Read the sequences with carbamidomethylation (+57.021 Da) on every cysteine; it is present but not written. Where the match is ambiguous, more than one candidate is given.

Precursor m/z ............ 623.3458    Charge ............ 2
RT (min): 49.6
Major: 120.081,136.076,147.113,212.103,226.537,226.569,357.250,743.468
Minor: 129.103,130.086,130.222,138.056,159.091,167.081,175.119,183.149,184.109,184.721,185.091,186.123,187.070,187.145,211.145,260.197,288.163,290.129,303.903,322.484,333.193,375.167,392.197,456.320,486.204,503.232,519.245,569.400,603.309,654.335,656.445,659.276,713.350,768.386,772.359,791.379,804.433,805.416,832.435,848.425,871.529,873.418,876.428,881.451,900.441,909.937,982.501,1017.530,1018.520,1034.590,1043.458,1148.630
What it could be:
* PNYQSSLVPLK, 99%
Monoisotopic mass: 1244.6765 Da
Explained intensity: 56%
Bonds covered: 10 of 10
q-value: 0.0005
Measured neutral mass: 1244.677 Da
Residues whose order the peaks leave open: none
What each peak is:
147.113 y1
260.197 y2
357.250 y3
456.320 y4
569.400 y5
656.445 y6
743.468 y7
871.529 y8
1034.590 y9
1148.630 y10
212.103 b2
375.167 b3
503.232 b4
129.103 y1-H2O
130.086 y1-NH3
486.204 b4-NH3
659.276 b6-H2O
772.359 b7-H2O
184.109 a2
183.149 int PL-CO
211.145 int PL
136.076 Y immonium

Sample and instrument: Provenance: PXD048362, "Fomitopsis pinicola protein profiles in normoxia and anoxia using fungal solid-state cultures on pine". The sample was sourced from Fomitopsis pinicola. Proteins were subjected to digestion with trypsin. Instrument for these spectra: Orbitrap Exploris 480.